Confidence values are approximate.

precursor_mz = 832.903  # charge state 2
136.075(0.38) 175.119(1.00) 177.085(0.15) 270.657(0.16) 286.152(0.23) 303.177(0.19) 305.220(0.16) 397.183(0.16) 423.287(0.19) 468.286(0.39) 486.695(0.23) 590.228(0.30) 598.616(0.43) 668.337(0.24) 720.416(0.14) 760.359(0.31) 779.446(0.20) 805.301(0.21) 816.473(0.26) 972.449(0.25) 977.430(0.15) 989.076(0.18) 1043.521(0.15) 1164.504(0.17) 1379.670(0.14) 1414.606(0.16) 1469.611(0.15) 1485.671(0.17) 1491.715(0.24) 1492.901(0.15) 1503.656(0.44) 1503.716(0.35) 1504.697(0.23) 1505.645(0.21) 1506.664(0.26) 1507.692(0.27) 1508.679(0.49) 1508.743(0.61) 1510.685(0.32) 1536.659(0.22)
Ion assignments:
- imm(Y), 136.075
- y1, 175.119
- y2-NH3, 286.152
- y2, 303.177
- b1, 468.286
- b5, 972.449
Plausible peptides:
#1 [TMTpro]-YC[Carbamidomethyl]TNEVYQQR	0.90
Elemental formula: C65[13C]7H110N18[15N]2O23S; Explained intensity: 23%; Source protein: Rho guanine nucleotide exchange factor 26 (ARHGEF26, Q96DR7); Protein's organism: Homo sapiens; Measured neutral mass: 1663.791 Da

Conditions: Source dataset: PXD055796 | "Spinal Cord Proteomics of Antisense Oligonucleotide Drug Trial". The specimen is from Homo sapiens. Recorded for this sample: run type: fraction series; material: spinal cord tissue; extract: high-pH reversed-phase peptide fraction; fraction: 57. Enzyme: trypsin. Tandem mass spectra were obtained on Orbitrap Astral by means of HCD fragmentation.